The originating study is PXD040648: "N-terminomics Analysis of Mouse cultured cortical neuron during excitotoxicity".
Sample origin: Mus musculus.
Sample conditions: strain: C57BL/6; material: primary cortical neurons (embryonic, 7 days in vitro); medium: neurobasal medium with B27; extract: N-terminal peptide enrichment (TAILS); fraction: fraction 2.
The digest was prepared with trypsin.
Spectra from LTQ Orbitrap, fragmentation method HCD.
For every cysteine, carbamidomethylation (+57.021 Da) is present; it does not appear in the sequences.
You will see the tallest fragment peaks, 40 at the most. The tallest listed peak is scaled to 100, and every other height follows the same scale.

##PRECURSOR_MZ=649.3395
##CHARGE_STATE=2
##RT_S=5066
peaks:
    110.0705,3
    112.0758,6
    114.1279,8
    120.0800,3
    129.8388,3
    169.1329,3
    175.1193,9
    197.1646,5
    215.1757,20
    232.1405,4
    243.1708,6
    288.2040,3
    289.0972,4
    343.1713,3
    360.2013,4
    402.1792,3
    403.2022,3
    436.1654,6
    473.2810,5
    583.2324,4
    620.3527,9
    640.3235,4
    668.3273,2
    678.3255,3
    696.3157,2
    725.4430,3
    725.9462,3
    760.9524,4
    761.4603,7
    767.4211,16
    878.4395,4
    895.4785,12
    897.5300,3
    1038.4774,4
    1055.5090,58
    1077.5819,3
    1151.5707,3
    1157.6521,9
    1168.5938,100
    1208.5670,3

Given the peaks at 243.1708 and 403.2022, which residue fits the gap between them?
Subtraction gives 160.0314, which matches the residue mass of cysteine (C) with carbamidomethylation (160.0306).

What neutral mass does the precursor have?
1296.664 Da, i.e. (m/z − 1.00728) × 2.

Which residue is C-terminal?
Arginine (R).

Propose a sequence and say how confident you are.
[+28.0313]-TICQFFLQGR - highly likely

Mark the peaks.
120.0800 = imm(F), 175.1193 = y1, 215.1757 = a2, 232.1405 = y2, 243.1708 = b2, 289.0972 = int CQ, 343.1713 = y3-NH3, 360.2013 = y3, 402.1792 = int ICQ, 403.2022 = b3, 436.1654 = int CQF, 473.2810 = y4, 583.2324 = int CQFF, 620.3527 = y5, 678.3255 = b5, 767.4211 = y6, 895.4785 = y7, 1038.4774 = y8-NH3, 1055.5090 = y8, 1151.5707 = y9-NH3, 1168.5938 = y9

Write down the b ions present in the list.
b2, b3 and b5.

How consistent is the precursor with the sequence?
Computed m/z 649.3397, giving -0.3 ppm error.